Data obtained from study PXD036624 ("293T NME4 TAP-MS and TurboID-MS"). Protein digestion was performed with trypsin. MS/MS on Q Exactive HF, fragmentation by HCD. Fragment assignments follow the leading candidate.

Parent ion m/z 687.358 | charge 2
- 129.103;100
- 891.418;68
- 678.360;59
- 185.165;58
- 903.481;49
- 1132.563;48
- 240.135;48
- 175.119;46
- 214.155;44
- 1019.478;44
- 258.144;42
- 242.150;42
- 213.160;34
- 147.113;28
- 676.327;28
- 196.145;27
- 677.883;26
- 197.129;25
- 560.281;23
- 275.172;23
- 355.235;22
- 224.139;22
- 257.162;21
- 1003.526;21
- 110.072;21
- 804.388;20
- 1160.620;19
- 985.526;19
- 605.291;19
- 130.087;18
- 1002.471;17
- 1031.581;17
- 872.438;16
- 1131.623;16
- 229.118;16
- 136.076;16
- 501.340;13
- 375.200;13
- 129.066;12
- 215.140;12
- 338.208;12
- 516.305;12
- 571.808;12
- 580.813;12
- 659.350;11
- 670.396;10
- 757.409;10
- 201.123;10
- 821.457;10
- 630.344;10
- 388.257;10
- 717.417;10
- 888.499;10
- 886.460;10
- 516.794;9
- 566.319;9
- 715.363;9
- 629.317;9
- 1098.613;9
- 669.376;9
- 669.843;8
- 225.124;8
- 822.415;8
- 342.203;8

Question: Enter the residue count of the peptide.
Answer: Length: 12 residues.

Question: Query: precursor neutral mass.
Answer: Subtract 1.00728 from the m/z and multiply the result by 2: 1372.701 Da.

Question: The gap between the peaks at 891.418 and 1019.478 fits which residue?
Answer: The two peaks differ by 128.060; this matches glutamine (Q), residue mass 128.059.

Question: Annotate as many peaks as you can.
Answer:
175.12 → y1 +R
375.20 → y3 +AE
605.29 → y5 +TE
676.33 → y6 +A
804.39 → y7 +Q
891.42 → y8 +S
1019.48 → y9 +Q
1132.56 → y10 +L
242.15 → b2 +QL
355.24 → b3 +L
224.14 → b2-H2O
225.12 → b2-NH3
338.21 → b3-NH3
214.16 → a2

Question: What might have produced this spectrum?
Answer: QLLQSQATEAER
Certainty: firm